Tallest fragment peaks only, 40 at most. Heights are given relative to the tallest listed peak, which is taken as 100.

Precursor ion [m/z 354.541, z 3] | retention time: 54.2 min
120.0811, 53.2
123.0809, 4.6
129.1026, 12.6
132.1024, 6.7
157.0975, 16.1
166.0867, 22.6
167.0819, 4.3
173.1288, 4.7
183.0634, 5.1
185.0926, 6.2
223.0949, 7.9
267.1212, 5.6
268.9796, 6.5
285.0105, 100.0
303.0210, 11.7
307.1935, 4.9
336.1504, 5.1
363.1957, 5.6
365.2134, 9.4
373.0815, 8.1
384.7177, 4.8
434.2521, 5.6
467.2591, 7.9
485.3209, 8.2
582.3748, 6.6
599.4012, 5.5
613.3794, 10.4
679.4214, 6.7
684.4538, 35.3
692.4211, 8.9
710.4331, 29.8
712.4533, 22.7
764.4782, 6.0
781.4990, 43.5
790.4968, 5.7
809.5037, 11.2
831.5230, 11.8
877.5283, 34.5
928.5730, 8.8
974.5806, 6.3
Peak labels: 166.0867 [y1 +F], 790.4968 [y6], 877.5283 [y7 +S], 974.5806 [y8 +P], 185.0926 [b2 +SP], 167.0819 [b2-H2O], 157.0975 [a2], 485.3209 [int. SLRK], 582.3748 [int. PSLRK], 710.4331 [int. PSLRKQ], 120.0811 [Imm-F]
Possible peptides:
1. SPSLRKQVF [98%]
Theoretical neutral mass: 1060.6029 Da
From protein: Lysine-rich nucleolar protein 1 (KNOP1, Q1ED39)
Protein positions: 96-104
Measured neutral mass: 1060.601 Da
Order taken from the database: L4-V8

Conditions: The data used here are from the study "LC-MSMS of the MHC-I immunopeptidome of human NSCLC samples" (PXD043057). The sample was sourced from Homo sapiens. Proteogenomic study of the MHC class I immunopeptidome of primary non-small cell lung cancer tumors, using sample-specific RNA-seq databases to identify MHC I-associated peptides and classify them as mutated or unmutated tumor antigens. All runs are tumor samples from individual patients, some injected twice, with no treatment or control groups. Sample details: material: lung tumor tissue; clinical group: non-small cell lung carcinoma; extract: MHC class I immunoprecipitation (W6/32), eluted peptides. Digestion protocol: none (no protease). Instrument | orbitrap.